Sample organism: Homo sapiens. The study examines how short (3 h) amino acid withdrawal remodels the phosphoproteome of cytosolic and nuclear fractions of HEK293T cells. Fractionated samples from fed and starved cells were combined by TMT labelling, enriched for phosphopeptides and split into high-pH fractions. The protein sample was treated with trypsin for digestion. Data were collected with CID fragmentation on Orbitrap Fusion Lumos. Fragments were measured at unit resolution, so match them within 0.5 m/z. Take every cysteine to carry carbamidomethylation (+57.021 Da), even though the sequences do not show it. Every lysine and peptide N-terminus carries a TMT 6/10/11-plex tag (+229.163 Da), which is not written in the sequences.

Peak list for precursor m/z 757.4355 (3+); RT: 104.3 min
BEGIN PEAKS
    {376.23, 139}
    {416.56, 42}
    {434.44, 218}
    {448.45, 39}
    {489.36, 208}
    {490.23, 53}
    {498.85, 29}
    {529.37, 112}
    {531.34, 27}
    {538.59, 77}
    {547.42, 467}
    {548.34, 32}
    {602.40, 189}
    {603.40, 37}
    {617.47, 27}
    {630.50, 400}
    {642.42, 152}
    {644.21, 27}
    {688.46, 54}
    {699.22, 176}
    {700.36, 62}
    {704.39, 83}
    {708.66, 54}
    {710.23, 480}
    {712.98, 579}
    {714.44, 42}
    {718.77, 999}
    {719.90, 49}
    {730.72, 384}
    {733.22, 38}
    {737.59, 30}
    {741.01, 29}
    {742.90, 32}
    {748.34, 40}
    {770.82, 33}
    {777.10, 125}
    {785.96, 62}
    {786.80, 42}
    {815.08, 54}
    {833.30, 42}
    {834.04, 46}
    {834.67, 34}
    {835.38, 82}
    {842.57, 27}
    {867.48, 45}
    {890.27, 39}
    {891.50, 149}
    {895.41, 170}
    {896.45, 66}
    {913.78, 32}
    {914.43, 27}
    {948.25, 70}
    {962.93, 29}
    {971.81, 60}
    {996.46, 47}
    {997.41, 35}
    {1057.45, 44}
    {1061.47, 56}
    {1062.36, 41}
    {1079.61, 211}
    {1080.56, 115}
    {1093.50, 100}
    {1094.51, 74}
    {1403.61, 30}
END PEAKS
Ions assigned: 376.23 y1 | 434.44 y5++ | 489.36 y2 | 490.23 y2 M+1 | 529.37 b3 | 547.42 y7++ | 602.40 y3 | 603.40 y3 M+1 | 642.42 b4 | 688.46 y9++ | 699.22 b5 | 700.36 b5 M+1 | 730.72 y4 | 737.59 y11-H3PO4++ | 770.82 b12++ | 785.96 b13-H3PO4++ | 815.08 y12++ | 835.38 b13++ | 842.57 b14-H3PO4++ | 867.48 y5 | 891.50 b14++ | 895.41 b7 | 896.45 b7 M+1 | 948.25 b15++ | 1079.61 b9-H3PO4 | 1080.56 b9-H3PO4 M+1 | 1093.50 y7 | 1094.51 y7 M+1 | 1403.61 b11
Possible sequences:
  VSLLGPVTT(ph)PEHQLLK - 0.70
  VSLLGPVT(ph)TPEHQLLK - 0.30
Protein match: Rac GTPase-activating protein 1 (RACGAP1, Q9H0H5)
Location: 572-587
Taxon: Homo sapiens
Precursor neutral mass: 2269.285 Da